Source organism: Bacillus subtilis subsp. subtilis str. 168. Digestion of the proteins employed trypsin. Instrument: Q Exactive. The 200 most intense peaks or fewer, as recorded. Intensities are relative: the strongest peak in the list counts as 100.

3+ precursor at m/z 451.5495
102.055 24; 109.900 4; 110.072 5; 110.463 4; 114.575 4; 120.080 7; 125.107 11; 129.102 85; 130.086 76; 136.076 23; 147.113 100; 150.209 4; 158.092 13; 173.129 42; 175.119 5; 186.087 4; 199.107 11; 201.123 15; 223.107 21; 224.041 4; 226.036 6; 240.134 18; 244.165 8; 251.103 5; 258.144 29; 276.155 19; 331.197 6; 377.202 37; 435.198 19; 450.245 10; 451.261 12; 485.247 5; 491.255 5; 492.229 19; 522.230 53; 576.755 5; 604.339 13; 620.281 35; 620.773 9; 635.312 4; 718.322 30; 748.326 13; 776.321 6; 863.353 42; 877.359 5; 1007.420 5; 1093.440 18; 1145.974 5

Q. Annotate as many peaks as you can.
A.
- 102.06: imm E
- 129.10: y1-H2O+
- 130.09: y1-NH3+
- 136.08: imm Y
- 147.11: y1+
- 173.13: a2+
- 201.12: b2+
- 223.11: internal SY-CO
- 251.10: internal SY
- 258.14: y2-H2O+
- 276.16: y2+
- 377.20: y3+
- 435.20: internal YRD
- 492.23: y4+
- 522.23: internal SYRD
- 576.76: y9++
- 620.28: y10++
- 635.31: b5+
- 718.32: y6+

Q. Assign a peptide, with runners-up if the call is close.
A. LSYRDPEDTEK
Match confidence: secure, 99%

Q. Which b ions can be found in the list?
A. b2 and b5.

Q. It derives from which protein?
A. Threonine--tRNA ligase 1 (thrS, P18255), residues 424 to 434.